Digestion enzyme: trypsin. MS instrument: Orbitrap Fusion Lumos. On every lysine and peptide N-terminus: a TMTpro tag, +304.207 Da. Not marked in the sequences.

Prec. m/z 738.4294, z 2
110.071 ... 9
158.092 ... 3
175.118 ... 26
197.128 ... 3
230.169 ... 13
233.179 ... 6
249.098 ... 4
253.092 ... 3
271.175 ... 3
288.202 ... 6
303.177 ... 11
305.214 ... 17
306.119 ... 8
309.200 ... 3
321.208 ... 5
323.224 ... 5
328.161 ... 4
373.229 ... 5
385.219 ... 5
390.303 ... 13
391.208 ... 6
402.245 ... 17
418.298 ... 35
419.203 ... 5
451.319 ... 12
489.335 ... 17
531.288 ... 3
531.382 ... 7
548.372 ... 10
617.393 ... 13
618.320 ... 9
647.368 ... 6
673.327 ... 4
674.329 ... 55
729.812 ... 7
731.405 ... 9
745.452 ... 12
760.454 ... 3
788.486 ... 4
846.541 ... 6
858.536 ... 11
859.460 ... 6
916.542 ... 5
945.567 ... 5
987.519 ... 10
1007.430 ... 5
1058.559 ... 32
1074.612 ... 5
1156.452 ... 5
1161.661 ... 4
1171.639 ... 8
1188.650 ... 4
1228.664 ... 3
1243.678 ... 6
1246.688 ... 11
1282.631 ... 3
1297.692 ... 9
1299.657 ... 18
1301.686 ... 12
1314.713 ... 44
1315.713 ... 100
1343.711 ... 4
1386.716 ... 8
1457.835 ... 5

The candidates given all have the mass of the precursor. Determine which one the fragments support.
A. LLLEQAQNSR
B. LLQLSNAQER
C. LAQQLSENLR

Answer: C (LAQQLSENLR).

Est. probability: 0.99
Peak labels: y1-NH3 = 158.092; y1 = 175.118; y2-NH3 = 271.175; y2 = 288.202; cleaved tag = 305.214; int AQQ = 328.161; y3-NH3 = 385.219; a1 = 390.303; y3 = 402.245; b1 = 418.298; b2 = 489.335; y4 = 531.288; b3 = 617.393; y5 = 618.320; y6 = 731.405; b4 = 745.452; b5 = 858.536; y7 = 859.460; b6 = 945.567; y8 = 987.519; y9 = 1058.559; b7 = 1074.612; b8 = 1188.650